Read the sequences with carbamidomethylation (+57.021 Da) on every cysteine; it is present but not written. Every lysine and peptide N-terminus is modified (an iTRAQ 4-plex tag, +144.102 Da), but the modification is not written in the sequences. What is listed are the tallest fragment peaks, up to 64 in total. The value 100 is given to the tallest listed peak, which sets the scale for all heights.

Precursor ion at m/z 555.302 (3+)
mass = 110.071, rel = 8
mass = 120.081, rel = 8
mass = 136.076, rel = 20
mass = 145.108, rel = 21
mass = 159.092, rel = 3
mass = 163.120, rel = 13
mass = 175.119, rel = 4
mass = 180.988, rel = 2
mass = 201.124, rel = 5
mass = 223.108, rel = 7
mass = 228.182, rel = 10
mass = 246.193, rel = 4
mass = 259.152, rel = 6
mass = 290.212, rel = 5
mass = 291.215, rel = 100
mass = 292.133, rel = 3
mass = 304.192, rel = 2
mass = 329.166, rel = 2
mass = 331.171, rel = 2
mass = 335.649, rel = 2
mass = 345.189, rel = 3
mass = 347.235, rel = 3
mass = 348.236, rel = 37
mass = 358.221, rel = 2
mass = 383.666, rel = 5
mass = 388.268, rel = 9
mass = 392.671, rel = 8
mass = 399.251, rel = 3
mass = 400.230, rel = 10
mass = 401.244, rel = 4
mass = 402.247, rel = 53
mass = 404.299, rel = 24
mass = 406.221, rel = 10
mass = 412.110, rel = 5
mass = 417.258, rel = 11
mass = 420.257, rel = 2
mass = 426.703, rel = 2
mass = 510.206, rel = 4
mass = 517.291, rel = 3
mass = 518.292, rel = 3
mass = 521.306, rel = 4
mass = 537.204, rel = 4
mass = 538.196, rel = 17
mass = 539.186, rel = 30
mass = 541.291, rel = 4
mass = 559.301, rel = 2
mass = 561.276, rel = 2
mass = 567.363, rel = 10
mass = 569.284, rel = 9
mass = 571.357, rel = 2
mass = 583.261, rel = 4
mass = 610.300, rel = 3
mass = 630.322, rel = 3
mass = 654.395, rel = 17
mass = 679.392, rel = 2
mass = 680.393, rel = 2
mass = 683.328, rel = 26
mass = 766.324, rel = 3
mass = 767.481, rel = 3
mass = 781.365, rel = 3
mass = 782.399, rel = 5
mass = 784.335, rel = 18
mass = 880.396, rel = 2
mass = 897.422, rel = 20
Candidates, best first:
1. NFYNVDISYLK [0.99]
Calculated mass: 1662.8861 Da
Matched intensity: 47%
Backbone bonds with an ion: 10 of 10
Source protein: Cathepsin B (Ctsb, P10605)
Position in protein: 46-56
Species: Mus musculus
Stretches of unproven order: none
Peak assignments: F immonium (120.08); Y immonium (136.08); whole tag (145.11); int IS (201.12); b1 (259.15); y1 (291.22); y2 (404.30); b2 (406.22); a3 (541.29); y3 (567.36); b3 (569.28); y4 (654.40); b4 (683.33); y5 (767.48); b5 (782.40); b6-17 (880.40); b6 (897.42)

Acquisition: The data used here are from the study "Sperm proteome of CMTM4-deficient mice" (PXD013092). organism=Mus musculus. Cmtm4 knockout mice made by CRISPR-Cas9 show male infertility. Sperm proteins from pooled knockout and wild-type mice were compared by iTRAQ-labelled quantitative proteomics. Recorded for this sample: material: sperm; itraq mix: Cmtm4 knockout and wild type. enzyme=trypsin. Tandem mass spectra were obtained on Q Exactive.